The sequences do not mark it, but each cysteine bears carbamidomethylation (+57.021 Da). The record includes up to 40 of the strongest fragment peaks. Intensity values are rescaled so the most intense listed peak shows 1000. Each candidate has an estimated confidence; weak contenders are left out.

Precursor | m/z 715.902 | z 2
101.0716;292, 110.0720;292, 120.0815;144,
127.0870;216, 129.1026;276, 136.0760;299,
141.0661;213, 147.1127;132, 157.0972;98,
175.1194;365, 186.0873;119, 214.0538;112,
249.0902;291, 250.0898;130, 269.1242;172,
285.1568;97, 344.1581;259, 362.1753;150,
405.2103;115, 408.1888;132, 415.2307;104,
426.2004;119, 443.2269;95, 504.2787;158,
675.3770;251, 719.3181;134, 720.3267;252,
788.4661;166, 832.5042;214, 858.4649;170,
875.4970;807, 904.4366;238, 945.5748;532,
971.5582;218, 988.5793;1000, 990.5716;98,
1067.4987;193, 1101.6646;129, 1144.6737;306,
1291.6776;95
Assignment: GTQGVISIK(carb)VTER [90%]
Modified residues: carbamylation on K9
Elemental formula: C60H107N19O21
Share of listed intensity explained: 59%
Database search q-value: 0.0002
Species: Enterobacter cloacae
Measured neutral mass: 1429.789 Da
Residues whose order the peaks leave open: G1-Q3, T11-E12
Assigned peaks: 988.5793 = y8 | 875.4970 = y7 | 175.1194 = y1 | 1144.6737 = y10 | 101.0716 = imm(Q) | 129.1026 = internal GV-CO | 344.1581 = b4 | 675.3770 = y5 | 971.5582 = y8-NH3 | 141.0661 = b2-H2O | 269.1242 = b3-H2O | 858.4649 = y7-NH3 | 788.4661 = y6 | 504.2787 = y4 | 186.0873 = internal QG | 426.2004 = b5-NH3 | 405.2103 = y3 | 415.2307 = a5 | 157.0972 = internal GV | 285.1568 = internal QGV | 443.2269 = b5

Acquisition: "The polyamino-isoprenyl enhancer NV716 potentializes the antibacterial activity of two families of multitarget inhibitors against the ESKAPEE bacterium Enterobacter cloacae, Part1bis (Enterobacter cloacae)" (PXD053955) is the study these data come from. This sample is of Enterobacter cloacae origin. Recorded for this sample: strain: ATCC 23355; material: cell lysate; extract: streptavidin enrichment of click-labelled proteins. The proteins were cleaved with trypsin. The data come from Q Exactive Plus. Fragment m/z values are singly charged equivalents where a charge could be assigned, and as recorded otherwise.